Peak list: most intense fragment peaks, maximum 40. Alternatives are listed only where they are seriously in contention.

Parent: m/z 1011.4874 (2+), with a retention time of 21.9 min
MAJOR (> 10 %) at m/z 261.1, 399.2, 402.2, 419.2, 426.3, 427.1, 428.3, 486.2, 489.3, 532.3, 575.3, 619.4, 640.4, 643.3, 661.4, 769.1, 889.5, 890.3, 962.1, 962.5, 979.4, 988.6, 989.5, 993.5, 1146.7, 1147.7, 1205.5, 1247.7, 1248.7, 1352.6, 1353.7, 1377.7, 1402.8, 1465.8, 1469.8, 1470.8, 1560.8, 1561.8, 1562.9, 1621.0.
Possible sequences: {"IENSIIM[Oxidation]NNC[Carbamidomethyl]EINSNIK": "90%"}
Modified residues: oxidation on M7 and carbamidomethylation on C10 | Elemental formula: C82H140N24O31S2 | Monoisotopic mass: 2020.9558 Da | Precursor error: +2.2 ppm | Bonds covered: 5 of 16 | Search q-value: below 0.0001 | Protein: Glucose-1-phosphate thymidyltransferase (Nmar_0124, A9A1Q3) | Taxon: Nitrosopumilus maritimus | Precursor neutral mass: 2020.960 Da
Annotation:
mz,ion
575.3,y5
489.3,y8 2+
1205.5,y10
1352.6,y11
1465.8,y12
426.3,b4-H2O
1353.7,y11 M+1

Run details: The sample originates from Nitrosopumilus maritimus SCM1. The study asks how growth temperature and iron availability interact to shape iron requirements and iron use efficiency in the marine ammonia-oxidizing archaeon Nitrosopumilus maritimus SCM1. Cultures were grown at 23, 27 and 32 °C under low-iron (250 nM) and high-iron (1.25 µM) conditions, and whole-cell proteomes were compared. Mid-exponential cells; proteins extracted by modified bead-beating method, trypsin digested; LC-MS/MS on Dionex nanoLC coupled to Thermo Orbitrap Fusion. The digestion used trypsin. Data acquired on Orbitrap Fusion. Low-resolution MS/MS; allow 0.5 m/z on fragment masses.